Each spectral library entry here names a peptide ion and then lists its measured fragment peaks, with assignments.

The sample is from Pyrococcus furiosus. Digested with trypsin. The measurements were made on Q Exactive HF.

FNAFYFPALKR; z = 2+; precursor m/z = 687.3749
-----
Peak: 120.081 / 100 (immonium F)
Peak: 131.348 / 5
Peak: 136.076 / 26 (immonium Y)
Peak: 152.073 / 6
Peak: 158.092 / 5 (y_1-NH3)
Peak: 175.119 / 31 (y_1)
Peak: 196.564 / 6
Peak: 206.683 / 85
Peak: 217.098 / 17
Peak: 234.121 / 5 (a_2)
Peak: 245.093 / 9 (b_2-NH3)
Peak: 262.119 / 94 (b_2)
Peak: 303.531 / 11
Peak: 333.156 / 58 (b_3)
Peak: 435.201 / 13
Peak: 584.389 / 51 (y_5)
Peak: 588.632 / 6
Peak: 731.457 / 51 (y_6)
Peak: 802.939 / 7
Peak: 874.574 / 6
Peak: 894.519 / 59 (y_7)
Peak: 1041.585 / 28 (y_8)
Peak: 1045.579 / 6
Peak: 1112.613 / 32
Peak: 1113.631 / 8
-----
Probability correct: 0.99

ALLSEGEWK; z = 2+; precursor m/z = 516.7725
-----
Peak: 114.913 / 7
Peak: 120.080 / 6
Peak: 122.441 / 5
Peak: 123.116 / 6
Peak: 129.102 / 58 (y_1-H2O)
Peak: 130.086 / 10 (y_1-NH3)
Peak: 136.076 / 23
Peak: 147.113 / 19 (y_1)
Peak: 157.133 / 92 (a_2)
Peak: 175.119 / 11
Peak: 185.129 / 48 (b_2)
Peak: 206.647 / 100
Peak: 240.133 / 8
Peak: 249.993 / 6
Peak: 256.836 / 5
Peak: 269.136 / 7
Peak: 303.578 / 13
Peak: 316.165 / 6 (y_2-NH3)
Peak: 333.191 / 31 (y_2)
Peak: 354.177 / 9
Peak: 403.173 / 6
Peak: 417.145 / 6
Peak: 434.201 / 20
Peak: 519.257 / 11 (y_4)
Peak: 598.022 / 7
Peak: 648.297 / 11 (y_5)
Peak: 649.018 / 6
Peak: 735.332 / 44 (y_6)
Peak: 848.421 / 10 (y_7)
-----
Probability correct: 0.99

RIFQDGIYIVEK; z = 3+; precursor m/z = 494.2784
-----
Peak: 114.188 / 5
Peak: 116.649 / 5
Peak: 120.080 / 22 (immonium F)
Peak: 123.080 / 7
Peak: 129.102 / 25 (y_1-H2O)
Peak: 130.087 / 14 (y_1-NH3)
Peak: 136.075 / 41 (immonium Y)
Peak: 137.584 / 4
Peak: 140.250 / 4
Peak: 143.118 / 4
Peak: 147.110 / 31 (y_1)
Peak: 165.053 / 6
Peak: 169.087 / 5
Peak: 201.124 / 6
Peak: 205.660 / 100
Peak: 219.114 / 9
Peak: 233.130 / 5
Peak: 240.135 / 8
Peak: 249.155 / 36
Peak: 258.145 / 31 (y_2-H2O)
Peak: 270.189 / 8 (b_2)
Peak: 276.154 / 23 (y_2)
Peak: 277.154 / 25 (int. IY)
Peak: 334.177 / 5 (int. GIY)
Peak: 360.178 / 5
Peak: 375.223 / 33 (y_3)
Peak: 389.266 / 6 (a_3)
Peak: 392.732 / 5
Peak: 417.260 / 29 (b_3)
Peak: 434.289 / 8
Peak: 488.306 / 7 (y_4)
Peak: 545.316 / 9 (b_4)
Peak: 651.369 / 26 (y_5)
Peak: 660.349 / 15 (b_5)
Peak: 717.366 / 37 (b_6)
Peak: 802.456 / 9
Peak: 1156.913 / 5
-----
Probability correct: 0.99